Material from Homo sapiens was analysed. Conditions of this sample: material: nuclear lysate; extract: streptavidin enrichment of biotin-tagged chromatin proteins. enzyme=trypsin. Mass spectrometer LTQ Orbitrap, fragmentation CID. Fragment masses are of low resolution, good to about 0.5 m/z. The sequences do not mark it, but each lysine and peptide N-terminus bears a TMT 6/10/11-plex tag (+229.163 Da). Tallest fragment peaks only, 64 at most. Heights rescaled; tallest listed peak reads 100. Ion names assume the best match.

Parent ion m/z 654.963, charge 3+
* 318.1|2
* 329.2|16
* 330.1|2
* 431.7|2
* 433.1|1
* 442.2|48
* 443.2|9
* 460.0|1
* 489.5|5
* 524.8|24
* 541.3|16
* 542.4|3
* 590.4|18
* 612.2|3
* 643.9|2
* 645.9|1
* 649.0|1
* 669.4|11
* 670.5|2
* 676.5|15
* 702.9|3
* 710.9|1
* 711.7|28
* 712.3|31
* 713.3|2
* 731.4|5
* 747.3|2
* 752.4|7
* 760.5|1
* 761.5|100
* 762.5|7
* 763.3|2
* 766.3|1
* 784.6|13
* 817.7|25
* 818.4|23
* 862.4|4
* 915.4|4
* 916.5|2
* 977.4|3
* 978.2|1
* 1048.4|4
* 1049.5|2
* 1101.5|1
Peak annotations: 329.2: y3 +D[Dehydrated]GR | 442.2: y4 +L | 541.3: y5 +V | 612.2: y6 +A | 669.4: y7 +G | 915.4: y9 +MD | 1101.5: y11 +DA | 731.4: b5 | 862.4: b6 +M | 977.4: b7 +D | 1048.4: b8 +A | 524.8: b8 2+ | 590.4: b9 2+ +M | 676.5: b11 2+ +DG | 712.3: b12 2+ +A | 761.5: b13 2+ +V | 817.7: b14 2+ +L | 702.9: b12-H2O 2+ | 752.4: b13-H2O 2+ | 443.2: y4 iso1 | 542.4: y5 iso1 | 670.5: y7 iso1 | 916.5: y9 iso1 | 978.2: b7 iso1 | 1049.5: b8 iso1
Candidates:
  DAEDAMDAMDGAVLD[Dehydrated]GR, good
Mods: dehydration on D15 | Elemental formula: C76[13C]4H128N21[15N]O31S2 | Matched intensity: 79% | Bond coverage: 10 of 16 | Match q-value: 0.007 | Protein: Serine/arginine-rich splicing factor 2 (SRSF2, Q01130)